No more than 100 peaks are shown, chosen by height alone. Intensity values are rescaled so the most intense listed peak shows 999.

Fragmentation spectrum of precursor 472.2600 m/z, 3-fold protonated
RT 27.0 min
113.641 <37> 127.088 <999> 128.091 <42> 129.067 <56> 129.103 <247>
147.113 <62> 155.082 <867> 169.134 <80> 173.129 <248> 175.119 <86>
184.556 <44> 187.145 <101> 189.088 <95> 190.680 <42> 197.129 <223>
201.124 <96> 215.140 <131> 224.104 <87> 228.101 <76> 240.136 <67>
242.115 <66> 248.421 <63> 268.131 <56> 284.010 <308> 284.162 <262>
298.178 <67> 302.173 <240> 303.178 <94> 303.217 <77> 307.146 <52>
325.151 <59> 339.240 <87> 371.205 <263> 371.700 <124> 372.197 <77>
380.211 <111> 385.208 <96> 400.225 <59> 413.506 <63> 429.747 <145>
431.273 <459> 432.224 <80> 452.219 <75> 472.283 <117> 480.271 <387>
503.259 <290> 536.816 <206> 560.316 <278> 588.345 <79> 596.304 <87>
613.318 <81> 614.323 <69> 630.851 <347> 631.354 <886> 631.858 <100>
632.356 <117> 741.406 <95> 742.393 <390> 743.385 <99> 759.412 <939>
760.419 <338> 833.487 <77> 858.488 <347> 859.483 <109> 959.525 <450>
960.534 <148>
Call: GPSTLTVQAEQRK [confident, 99%]
Formula: C59H103N19O21
Precursor error: +0.4 ppm
Explained intensity: 80%
Protein: Transmembrane protein 200A (TMEM200A, Q86VY9)
Position in protein: 403-415
Observed mass: 1413.758 Da
Order not shown by the fragments: G1-P2
Marked peaks: a2 = 127.088; y6 = 759.412; y5 = 631.354; b2 = 155.082; y3 = 431.273; y8 = 959.525; y6-17 = 742.393; y8^2+ = 480.271; y7 = 858.488; y11^2+ = 630.851; y6 M+1 = 760.419; y4 = 560.316; y6-18^2+ = 371.205; STL-18 internal = 284.162; TV-28 internal = 173.129; y1-18 = 129.103; STL internal = 302.173; TL-18 internal = 197.129; y9^2+ = 536.816; y8 M+1 = 960.534; y7^2+ = 429.747; TL internal = 215.140; y6-17^2+ = 371.700; y5 M+1 = 632.356; y6^2+ = 380.211; TL-28 internal = 187.145; TV internal = 201.124; ST internal = 189.088; y6-18 = 741.406; STL internal M+1 = 303.178; b3-18 = 224.104; y2 = 303.217; y6-17^2+ M+1 = 372.197; b3 = 242.115; y1 = 147.113; b4-18 = 325.151; a2 M+1 = 128.091

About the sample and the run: Sample from Homo sapiens. Protease for the digest: trypsin. Fragmentation | HCD.